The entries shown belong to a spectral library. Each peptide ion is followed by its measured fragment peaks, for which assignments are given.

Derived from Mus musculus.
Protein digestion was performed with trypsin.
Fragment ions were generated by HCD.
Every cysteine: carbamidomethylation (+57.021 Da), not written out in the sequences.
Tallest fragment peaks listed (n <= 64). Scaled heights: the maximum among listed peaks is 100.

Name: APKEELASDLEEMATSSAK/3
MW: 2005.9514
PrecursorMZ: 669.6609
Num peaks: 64
101.071 15
102.056 52 immonium E
104.053 39 immonium M
110.072 58
115.087 26
120.081 77
129.066 13
129.103 100 y1-18
130.087 43 y1-17
136.076 71
141.103 22 a2
143.082 16
147.113 75 y1
157.134 12 int(LA-28)
159.077 13 int(AS)
159.113 13
167.082 14
169.098 20 b2
171.077 19
173.093 12 int(AT)
183.113 12
183.149 16
185.128 11 int(LA)
199.181 11
201.124 38 y2-17
203.066 11 int(SD)
211.145 12
215.139 20 int(EL-28)
218.150 27 y2
226.156 23 int(PK)
231.097 14 int(EE-28)
240.135 15 int(KE-18)
241.082 20 int(EE-18)
242.114 16
243.134 24 int(EL)
244.166 15
246.182 13
251.150 12
256.093 13 int(ASD-18)
258.145 14 int(KE)
259.093 26 int(EE)
274.103 14 int(ASD)
305.182 37 y3
370.203 11 b7^2+
392.214 50 y4
426.235 13 b4
471.233 25 b9^2+
484.242 12 int(PKEE)
493.263 66 y5
546.287 10 y6-18
555.278 23 b5
564.299 76 y6
585.361 11
695.339 69 y7
739.401 37 b7
806.373 22 y8-18
824.381 69 y8
871.422 14
923.449 14 b9-18
935.413 20 y9-18
941.458 67 b9
953.425 49 y9
1054.536 13 b10
1112.542 11
Assignment confidence: almost certain, 99%